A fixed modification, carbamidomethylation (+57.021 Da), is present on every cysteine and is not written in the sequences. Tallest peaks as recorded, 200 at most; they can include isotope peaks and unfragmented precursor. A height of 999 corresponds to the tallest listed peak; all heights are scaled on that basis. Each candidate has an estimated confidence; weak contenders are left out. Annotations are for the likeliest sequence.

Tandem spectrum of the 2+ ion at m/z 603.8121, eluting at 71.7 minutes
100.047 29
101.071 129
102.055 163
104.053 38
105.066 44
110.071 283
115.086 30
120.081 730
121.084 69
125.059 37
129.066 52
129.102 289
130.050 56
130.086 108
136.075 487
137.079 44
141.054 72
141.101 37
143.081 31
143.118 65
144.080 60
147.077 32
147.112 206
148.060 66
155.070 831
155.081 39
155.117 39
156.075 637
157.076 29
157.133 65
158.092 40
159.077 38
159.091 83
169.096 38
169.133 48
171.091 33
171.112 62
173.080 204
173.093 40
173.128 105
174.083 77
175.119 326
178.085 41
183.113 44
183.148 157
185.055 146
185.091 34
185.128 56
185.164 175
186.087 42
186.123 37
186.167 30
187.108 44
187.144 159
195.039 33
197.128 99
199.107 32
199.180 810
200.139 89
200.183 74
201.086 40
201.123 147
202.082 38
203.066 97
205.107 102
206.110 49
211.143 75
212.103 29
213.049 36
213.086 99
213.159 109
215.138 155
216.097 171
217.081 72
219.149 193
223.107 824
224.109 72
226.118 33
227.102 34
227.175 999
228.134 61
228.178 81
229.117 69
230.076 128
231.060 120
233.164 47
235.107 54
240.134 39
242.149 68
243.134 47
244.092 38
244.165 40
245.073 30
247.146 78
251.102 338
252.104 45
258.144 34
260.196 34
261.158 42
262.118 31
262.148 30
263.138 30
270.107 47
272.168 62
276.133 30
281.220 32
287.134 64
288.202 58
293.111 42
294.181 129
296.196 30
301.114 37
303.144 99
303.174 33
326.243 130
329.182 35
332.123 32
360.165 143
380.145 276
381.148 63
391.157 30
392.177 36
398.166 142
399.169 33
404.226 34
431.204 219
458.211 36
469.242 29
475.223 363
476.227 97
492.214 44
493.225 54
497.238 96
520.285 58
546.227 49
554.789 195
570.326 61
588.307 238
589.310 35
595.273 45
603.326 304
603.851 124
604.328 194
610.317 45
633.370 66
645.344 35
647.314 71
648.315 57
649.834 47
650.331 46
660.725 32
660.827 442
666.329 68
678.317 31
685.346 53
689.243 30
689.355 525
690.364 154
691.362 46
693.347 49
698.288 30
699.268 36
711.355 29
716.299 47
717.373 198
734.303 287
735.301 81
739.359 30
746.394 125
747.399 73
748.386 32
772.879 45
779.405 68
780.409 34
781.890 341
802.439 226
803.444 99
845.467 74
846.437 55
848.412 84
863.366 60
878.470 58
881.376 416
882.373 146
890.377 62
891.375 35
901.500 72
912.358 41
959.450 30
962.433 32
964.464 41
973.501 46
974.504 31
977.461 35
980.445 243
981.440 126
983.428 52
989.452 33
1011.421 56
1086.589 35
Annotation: immonium H at 110.07, immonium F at 120.08, immonium F iso1 at 121.08, a2+ at 199.18, a2+ iso1 at 200.18, b2+ at 227.18, b2+ iso1 at 228.18, int(DAG) at 244.09, int(AGF) at 276.13, y2+ at 303.14, b3+ at 326.24, y3+ at 360.17, int(DAGF) at 391.16, y4+ at 431.20, y5+ at 546.23, y7-H2O+ at 716.30, y7+ at 734.30, y7+ iso1 at 735.30, y8-H2O+ at 863.37, y8+ at 881.38, y8+ iso1 at 882.37, y9-H2O+ at 962.43, y9+ at 980.45, y9+ iso1 at 981.44
What it could be:
  LLVFSTDAGFH (confident, 99%)
Calculated monoisotopic mass: 1205.6081 Da | Error: +1.3 ppm | Intensity explained: 24% | Bonds covered: 7 of 10 | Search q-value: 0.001 | Termini: one end was not made by the enzyme

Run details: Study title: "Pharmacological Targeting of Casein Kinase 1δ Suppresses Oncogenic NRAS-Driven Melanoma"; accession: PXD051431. Derived from Homo sapiens. The sample: material: cells; treatment: bait: FLAG-S-USP46; extract: tandem affinity purification (anti-FLAG then S-protein). Proteolysis: trypsin. Mass spectrometer Q Exactive, fragmentation HCD.